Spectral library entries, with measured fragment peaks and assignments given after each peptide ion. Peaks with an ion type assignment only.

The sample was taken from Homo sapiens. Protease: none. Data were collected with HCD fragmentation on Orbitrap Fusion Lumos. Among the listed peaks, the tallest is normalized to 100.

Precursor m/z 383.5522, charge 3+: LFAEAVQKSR
120.081(100) = Imm-F
173.092(25) = internal AE-CO
175.119(12) = y1
191.118(24) = internal FA-CO
201.087(34) = internal AE
219.113(20) = internal FA
233.165(31) = a2
262.151(11) = y2
272.124(21) = internal AEA
344.709(23) = y6++
348.155(9) = internal FAE
390.246(21) = y3
400.225(16) = y7-H2O++
409.230(13) = y7++
444.749(24) = y8++
518.306(56) = y4
617.373(41) = y5
688.410(71) = y6
817.453(47) = y7
888.492(17) = y8
Estimated confidence: 0.99

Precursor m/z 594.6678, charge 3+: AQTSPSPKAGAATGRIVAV
183.077(26) = b2-NH3
185.092(7) = internal SP
189.123(7) = y2
200.103(47) = b2
226.155(15) = internal PK
283.141(9) = b3-H2O
301.150(11) = b3
370.172(9) = b4-H2O
605.868(48) = y13++
614.399(9) = y6
649.385(11) = y14++
688.902(12) = y15-H2O++
697.909(66) = y15++
715.447(18) = y7
741.427(47) = y16++
782.947(11) = y17-H2O++
786.487(15) = y8
791.950(100) = y17++
847.464(10) = y18-NH3++
914.543(28) = y10
985.589(28) = y11
1210.728(13) = y13
Estimated confidence: 0.99

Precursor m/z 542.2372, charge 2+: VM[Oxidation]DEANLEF
120.081(66) = Imm-F
166.086(100) = y1
183.113(12) = b2-CH4SO
215.139(8) = internal LE-CO
243.134(14) = internal LE
247.111(16) = b2
263.070(7) = internal M[Oxidation]D
277.118(55) = y2-H2O
362.138(11) = b3
392.112(10) = internal M[Oxidation]DE
430.157(6) = internal DEAN
463.150(12) = internal M[Oxidation]DEA
491.181(26) = b4
544.206(6) = b5-H2O
562.218(26) = b5
612.263(8) = b6-CH4SO
648.266(7) = a6
658.249(6) = b6-H2O
659.234(18) = b6-NH3
676.261(81) = b6
725.345(14) = b7-CH4SO
761.351(8) = a7
772.320(10) = b7-NH3
789.345(37) = b7
Estimated confidence: 0.99

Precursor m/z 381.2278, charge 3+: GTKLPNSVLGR
131.081(6) = a2
158.092(9) = y1-NH3
159.076(4) = b2
175.119(21) = y1
212.103(5) = internal PN
215.114(10) = y2-NH3
232.140(24) = y2
287.171(3) = b3
299.135(5) = internal PNS
328.198(8) = y3-NH3
340.690(3) = b7-H2O++
345.224(100) = y3
400.255(23) = b4
444.293(15) = y4
497.309(4) = b5
531.325(17) = y5
611.352(4) = b6
645.368(4) = y6
680.372(6) = b7-H2O
698.383(5) = b7
742.421(10) = y7
Estimated confidence: 0.99

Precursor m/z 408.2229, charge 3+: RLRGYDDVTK
129.102(18) = y1-H2O
130.086(11) = y1-NH3
136.076(9) = Imm-Y
147.113(10) = y1
213.650(2) = b3++
230.150(2) = y2-H2O
248.161(6) = y2
347.230(2) = y3
372.693(2) = b6-NH3++
381.206(14) = b6++
402.219(1) = prec-H2O+++
429.715(2) = b7-H2O++
430.207(6) = b7-NH3++
438.720(100) = b7++
466.289(2) = b4-NH3
488.254(10) = b8++
524.781(5) = y9-H2O++
529.773(7) = b9-H2O++
538.778(4) = b9++
629.351(1) = b5-NH3
744.379(2) = b6-NH3
859.405(4) = b7-NH3
Estimated confidence: 0.99